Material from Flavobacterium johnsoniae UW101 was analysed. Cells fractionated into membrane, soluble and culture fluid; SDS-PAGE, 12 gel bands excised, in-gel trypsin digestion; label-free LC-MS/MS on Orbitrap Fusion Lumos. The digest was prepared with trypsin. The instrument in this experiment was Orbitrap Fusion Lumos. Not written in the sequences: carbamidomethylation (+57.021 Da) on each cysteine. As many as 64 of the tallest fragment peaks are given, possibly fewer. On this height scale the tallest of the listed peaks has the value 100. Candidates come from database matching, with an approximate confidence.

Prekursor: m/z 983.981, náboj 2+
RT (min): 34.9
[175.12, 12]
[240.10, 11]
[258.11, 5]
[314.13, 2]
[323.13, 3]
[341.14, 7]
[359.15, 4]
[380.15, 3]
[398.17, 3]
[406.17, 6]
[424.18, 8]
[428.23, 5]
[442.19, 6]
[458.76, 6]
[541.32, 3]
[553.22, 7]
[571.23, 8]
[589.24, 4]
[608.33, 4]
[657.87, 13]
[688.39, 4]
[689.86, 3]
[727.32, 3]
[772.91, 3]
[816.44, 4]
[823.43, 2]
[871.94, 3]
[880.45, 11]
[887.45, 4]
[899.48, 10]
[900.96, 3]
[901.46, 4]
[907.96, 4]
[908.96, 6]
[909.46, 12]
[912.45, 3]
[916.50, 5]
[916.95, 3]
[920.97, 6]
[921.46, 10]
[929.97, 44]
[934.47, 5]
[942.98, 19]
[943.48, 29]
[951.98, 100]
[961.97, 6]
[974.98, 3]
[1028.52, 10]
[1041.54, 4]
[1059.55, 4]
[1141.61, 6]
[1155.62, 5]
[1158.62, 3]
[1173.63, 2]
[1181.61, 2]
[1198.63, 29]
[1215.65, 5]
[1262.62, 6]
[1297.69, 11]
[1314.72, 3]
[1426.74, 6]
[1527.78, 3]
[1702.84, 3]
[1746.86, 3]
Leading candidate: (ac)-TNTTEVGLEM(ox)QFLNRR [toss-up, 40%]
Measured neutral mass: 1965.947 Da
Assigned peaks:
ion	m/z
y1	175.12
y11++	689.86
y15++	912.45
b2	258.11
b3	359.15
b5	589.24
y3-NH3	428.23
y4-NH3	541.32
y5-NH3	688.39
y6-NH3	816.44
y7-CH4SO	916.50
y9-CH4SO	1158.62
y10-CH4SO	1215.65
y10-NH3	1262.62
y11-CH4SO	1314.72
y11-CH4SO++	657.87
y15-CH4SO++	880.45
b2-H2O	240.10
b3-H2O	341.14
b4-H2O	442.19
b5-H2O	571.23
b7-H2O	727.32
prec-CH4SO++	951.98
prec-H2O++	974.98